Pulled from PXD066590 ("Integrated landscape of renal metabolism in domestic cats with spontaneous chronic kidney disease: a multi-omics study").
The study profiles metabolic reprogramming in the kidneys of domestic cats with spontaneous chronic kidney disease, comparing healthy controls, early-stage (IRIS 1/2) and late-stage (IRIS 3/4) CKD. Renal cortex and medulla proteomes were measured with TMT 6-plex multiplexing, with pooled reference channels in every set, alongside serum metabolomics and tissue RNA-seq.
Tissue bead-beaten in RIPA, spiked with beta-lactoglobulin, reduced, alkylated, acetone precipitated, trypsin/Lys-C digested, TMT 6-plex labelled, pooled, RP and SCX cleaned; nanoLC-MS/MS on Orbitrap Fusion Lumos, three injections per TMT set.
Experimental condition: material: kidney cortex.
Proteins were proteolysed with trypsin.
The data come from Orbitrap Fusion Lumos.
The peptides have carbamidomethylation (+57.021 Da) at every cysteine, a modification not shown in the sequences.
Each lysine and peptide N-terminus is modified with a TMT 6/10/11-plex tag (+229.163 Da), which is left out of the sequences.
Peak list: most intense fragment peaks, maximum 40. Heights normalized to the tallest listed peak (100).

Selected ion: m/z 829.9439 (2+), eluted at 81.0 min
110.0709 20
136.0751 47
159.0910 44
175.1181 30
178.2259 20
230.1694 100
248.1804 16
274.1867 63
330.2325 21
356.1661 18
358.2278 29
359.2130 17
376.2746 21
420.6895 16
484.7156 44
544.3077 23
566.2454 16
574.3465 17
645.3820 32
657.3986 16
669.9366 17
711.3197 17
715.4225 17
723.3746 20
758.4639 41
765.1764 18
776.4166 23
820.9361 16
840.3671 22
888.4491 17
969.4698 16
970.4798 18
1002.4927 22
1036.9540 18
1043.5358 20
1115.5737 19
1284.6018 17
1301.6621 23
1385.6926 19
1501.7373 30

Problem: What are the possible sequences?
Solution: QWLNSGQINDVR
ID confidence: 0.99

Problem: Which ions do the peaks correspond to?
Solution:
230.17	whole tag
274.19	y2
159.09	imm(W)
175.12	y1
358.23	b1
544.31	b2
1301.66	y11
1002.49	y9
330.23	a1
1043.54	b7
1115.57	y10
1385.69	b10
888.45	y8
820.94	p-H2O++
657.40	b3

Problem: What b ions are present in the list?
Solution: b1, b2, b3, b7 and b10.

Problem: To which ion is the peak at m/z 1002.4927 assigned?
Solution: The peak at m/z 1002.4927 belongs to y9, i.e. the last 9 residues (NSGQINDVR), charge 1+.

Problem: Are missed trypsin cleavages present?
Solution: Count: 0.